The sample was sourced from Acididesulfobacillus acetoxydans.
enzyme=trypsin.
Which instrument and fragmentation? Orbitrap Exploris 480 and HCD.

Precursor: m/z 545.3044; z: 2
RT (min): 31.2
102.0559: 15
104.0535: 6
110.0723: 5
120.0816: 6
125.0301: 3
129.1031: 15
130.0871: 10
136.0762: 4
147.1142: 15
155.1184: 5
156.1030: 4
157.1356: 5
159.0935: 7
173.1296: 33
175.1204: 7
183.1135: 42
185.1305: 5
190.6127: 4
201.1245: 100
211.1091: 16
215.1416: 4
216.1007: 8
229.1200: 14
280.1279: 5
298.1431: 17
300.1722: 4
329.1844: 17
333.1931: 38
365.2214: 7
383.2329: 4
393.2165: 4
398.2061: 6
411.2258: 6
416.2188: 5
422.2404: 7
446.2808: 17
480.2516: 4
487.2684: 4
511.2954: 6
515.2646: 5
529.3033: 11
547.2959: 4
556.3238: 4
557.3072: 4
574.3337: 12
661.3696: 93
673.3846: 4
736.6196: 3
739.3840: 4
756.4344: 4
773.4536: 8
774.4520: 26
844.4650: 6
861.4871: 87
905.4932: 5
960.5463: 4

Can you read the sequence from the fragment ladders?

The precursor has m/z 545.3044 and charge 2+, which gives a neutral mass of 1088.594 Da.

From a start of water plus a proton (19.018), the y ions read from the C-terminal end:
y1 147.1142: +128.0964 = K
y2 333.1931: +186.0789 = W
y3 446.2808: +113.0877 = L/I
y4 574.3337: +128.0529 = Q
y5 661.3696: +87.0359 = S
y6 774.4520: +113.0824 = L/I
y7 861.4871: +87.0351 = S
y8 960.5463: +99.0592 = V
Between the last y ion and the whole peptide (MH+): 129.06 = E

This spectrum was matched to EVSLSQLWK, which has a computed mass of 1088.587 Da. The ladders do not distinguish L from I.

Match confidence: 99%
Identified fragments:
mz,ion
102.0559,a1
129.1031,y1-H2O
130.0871,y1-NH3
147.1142,y1
159.0935,Imm-W
201.1245,a2
211.1091,b2-H2O
216.1007,SQ internal
229.1200,b2
298.1431,b3-H2O
300.1722,LW internal
329.1844,LSQ internal
333.1931,y2
411.2258,b4-H2O
416.2188,SLSQ internal
422.2404,y7-H2O²⁺
446.2808,y3
515.2646,SQLW internal
556.3238,y4-H2O
557.3072,y4-NH3
574.3337,y4
661.3696,y5
756.4344,y6-H2O
774.4520,y6
844.4650,y7-NH3
861.4871,y7
960.5463,y8